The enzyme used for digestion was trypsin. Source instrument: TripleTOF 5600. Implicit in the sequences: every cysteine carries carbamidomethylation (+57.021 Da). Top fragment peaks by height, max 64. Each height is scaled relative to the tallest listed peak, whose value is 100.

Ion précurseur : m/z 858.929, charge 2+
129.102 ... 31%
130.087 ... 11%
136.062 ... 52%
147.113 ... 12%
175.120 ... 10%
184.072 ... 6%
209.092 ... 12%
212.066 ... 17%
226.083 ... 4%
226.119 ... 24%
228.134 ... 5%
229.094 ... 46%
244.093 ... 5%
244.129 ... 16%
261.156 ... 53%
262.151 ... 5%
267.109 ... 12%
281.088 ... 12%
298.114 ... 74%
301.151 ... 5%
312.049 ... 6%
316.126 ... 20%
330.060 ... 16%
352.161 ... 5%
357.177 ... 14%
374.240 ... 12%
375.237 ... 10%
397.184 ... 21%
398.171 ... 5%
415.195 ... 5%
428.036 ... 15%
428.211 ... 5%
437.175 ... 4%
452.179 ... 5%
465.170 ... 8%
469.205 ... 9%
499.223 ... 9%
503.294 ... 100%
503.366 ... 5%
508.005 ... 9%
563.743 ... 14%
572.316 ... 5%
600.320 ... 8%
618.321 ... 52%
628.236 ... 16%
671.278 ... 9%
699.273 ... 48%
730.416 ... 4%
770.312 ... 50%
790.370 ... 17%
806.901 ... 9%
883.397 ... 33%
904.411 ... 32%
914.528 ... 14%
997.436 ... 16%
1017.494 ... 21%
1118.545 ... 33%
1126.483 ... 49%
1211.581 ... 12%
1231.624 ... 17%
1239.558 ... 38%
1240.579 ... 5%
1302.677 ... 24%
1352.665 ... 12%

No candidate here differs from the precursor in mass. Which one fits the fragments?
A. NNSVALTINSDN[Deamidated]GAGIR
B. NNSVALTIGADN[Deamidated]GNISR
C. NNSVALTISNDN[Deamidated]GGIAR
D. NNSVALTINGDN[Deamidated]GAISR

D = NNSVALTINGDN[Deamidated]GAISR. Totals of matched b and y ions: 10 for A, 11 for B, 9 for C and 14 for D.

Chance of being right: 99%
Marked peaks:
mz,ion
175.120,y1
212.066,b2-NH3
228.134,internal IN
229.094,b2
244.093,internal N[Deamidated]GA
262.151,y2
298.114,b3-H2O
301.151,internal NSV
316.126,b3
357.177,internal N[Deamidated]GAI
375.237,y3
397.184,b4-H2O
398.171,b4-NH3
415.195,b4
469.205,b5-NH3
503.294,y5
618.321,y6
790.370,y8
904.411,y9
1017.494,y10
1118.545,y11
1231.624,y12
1302.677,y13